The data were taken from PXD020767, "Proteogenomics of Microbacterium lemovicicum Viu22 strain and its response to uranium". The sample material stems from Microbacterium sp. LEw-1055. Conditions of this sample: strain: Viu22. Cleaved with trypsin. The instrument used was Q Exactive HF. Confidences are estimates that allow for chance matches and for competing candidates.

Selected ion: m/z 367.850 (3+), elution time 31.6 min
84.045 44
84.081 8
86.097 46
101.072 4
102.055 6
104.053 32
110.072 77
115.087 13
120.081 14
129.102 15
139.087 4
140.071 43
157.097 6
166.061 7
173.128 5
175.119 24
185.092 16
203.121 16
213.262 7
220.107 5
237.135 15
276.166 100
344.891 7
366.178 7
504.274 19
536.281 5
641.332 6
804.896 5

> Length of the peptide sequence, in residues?
Length: 9 residues.

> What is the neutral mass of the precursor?
1100.528 Da. Working: subtract the proton mass 1.00728 from the m/z, then multiply by 3.

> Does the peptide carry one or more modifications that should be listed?
None to report.

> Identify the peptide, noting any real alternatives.
ETMVHLDTR, probability 95%

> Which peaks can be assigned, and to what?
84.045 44 immonium E-H2O
84.081 8 ?
86.097 46 immonium L/I
101.072 4 ?
102.055 6 a1
104.053 32 immonium M
110.072 77 immonium H
115.087 13 ?
120.081 14 ?
129.102 15 ?
139.087 4 ?
140.071 43 ?
157.097 6 ?
166.061 7 ?
173.128 5 ?
175.119 24 y1
185.092 16 ?
203.121 16 ?
213.262 7 ?
220.107 5 ?
237.135 15 internal-VH
276.166 100 y2
344.891 7 ?
366.178 7 internal-HLD
504.274 19 y4
536.281 5 ?
641.332 6 y5
804.896 5 ?

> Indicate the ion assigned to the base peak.
At m/z 276.166 the ion is y2, which denotes the last 2 residues (TR), charge 1+.

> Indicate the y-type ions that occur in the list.
y1, y2, y4 and y5.

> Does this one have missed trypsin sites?
No site was missed.

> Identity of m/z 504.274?
At m/z 504.274: y4, corresponding to the last 4 residues (LDTR), charge 1+.